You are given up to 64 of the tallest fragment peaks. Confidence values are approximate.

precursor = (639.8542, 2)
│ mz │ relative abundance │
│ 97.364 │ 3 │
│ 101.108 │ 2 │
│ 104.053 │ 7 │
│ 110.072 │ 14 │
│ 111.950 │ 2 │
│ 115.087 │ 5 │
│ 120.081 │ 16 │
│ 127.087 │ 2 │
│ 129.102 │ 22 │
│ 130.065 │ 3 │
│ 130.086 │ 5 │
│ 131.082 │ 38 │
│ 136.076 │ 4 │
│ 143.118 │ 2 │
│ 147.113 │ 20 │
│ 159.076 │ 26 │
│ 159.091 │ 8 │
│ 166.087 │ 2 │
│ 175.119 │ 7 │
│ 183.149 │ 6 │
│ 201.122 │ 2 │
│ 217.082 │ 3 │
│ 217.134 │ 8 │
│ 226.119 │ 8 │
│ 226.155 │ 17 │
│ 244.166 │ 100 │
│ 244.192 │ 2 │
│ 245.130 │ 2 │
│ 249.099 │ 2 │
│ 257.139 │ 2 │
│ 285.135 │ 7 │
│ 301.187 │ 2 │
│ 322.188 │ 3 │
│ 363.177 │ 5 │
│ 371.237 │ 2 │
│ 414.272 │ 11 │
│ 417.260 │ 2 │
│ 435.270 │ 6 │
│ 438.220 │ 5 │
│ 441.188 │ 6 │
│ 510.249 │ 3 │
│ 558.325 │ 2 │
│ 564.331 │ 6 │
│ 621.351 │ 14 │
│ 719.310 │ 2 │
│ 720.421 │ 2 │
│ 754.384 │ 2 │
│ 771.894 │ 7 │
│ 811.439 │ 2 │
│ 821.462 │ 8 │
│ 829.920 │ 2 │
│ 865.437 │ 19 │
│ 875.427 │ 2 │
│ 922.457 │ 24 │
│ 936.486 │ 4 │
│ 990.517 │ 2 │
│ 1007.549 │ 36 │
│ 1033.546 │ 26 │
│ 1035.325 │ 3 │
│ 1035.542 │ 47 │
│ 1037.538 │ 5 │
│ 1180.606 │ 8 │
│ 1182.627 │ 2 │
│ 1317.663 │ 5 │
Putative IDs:
1. RFLFWDGLPK - 0.99
Mods: none
Chemical formula: C64H91N15O13
Backbone bonds with an ion: 6 of 9
From protein: AMP-dependent synthetase and ligase (Pden_4820, A1BBI7)
Organism: Paracoccus denitrificans
Measured neutral mass: 1277.694 Da
Residues the ladder does not order: R1-L3, W5-D6
Fragment matches:
| m/z | ion |
|---|---|
| 101.11 | Imm-K |
| 120.08 | Imm-F |
| 129.10 | y1-H2O |
| 130.09 | y1-NH3 |
| 147.11 | y1 |
| 159.09 | Imm-W |
| 226.16 | y2-H2O |
| 244.17 | y2 |
| 414.27 | y4 |
| 417.26 | b3 |
| 564.33 | b4 |
| 865.44 | b6 |
| 922.46 | b7 |
| 1007.55 | a8 |
| 1035.54 | b8 |

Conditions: Sample species: Paracoccus denitrificans SD1. Recorded for this sample: material: cells. The protein sample was treated with trypsin for digestion. Spectra were recorded on Orbitrap Exploris 480 using HCD fragmentation.